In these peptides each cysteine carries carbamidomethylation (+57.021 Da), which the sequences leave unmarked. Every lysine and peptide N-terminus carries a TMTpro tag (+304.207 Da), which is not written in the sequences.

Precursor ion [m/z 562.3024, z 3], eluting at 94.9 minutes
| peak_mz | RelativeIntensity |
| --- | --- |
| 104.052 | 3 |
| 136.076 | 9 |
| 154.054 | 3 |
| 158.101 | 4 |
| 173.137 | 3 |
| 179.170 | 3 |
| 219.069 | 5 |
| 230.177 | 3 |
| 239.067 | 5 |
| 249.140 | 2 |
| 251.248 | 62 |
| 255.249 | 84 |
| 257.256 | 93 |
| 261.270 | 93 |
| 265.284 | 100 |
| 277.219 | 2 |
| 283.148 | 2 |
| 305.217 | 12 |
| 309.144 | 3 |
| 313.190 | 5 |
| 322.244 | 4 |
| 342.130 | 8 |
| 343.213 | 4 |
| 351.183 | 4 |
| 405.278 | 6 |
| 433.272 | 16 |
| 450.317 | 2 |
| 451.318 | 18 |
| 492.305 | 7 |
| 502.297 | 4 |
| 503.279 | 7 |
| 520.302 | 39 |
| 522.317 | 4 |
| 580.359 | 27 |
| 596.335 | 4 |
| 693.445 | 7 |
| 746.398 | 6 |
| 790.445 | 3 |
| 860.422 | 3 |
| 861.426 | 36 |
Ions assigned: y1 (451.318), y2 (580.359), y3 (693.445), b1 (433.272), b2 (520.302), b4 (746.398), b5 (861.426), b2-H2O (502.297), b2-NH3 (503.279), a1 (405.278), a2 (492.305), internal PED (342.130), immonium M (104.052)
Candidates:
1. QSPEDMLEK (confidence 0.90)
Molecular formula: C60[13C]14H123N13[15N]4O24S; Matched intensity: 26%; Backbone bonds with an ion: 7 of 8; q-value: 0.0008; Protein match: Hexosyltransferase (B3galt6, A0A061IHN4); Residues: 277-285; Protein's organism: Cricetulus griseus

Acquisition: The specimen is from Cricetulus griseus. The sample: run type: fraction series; strain: CHO-K1 GS; material: cells; extract: tryptic peptides, high pH reversed-phase fraction; fraction: fraction 2. Proteolysis: trypsin. Spectra were acquired on timsTOF Pro.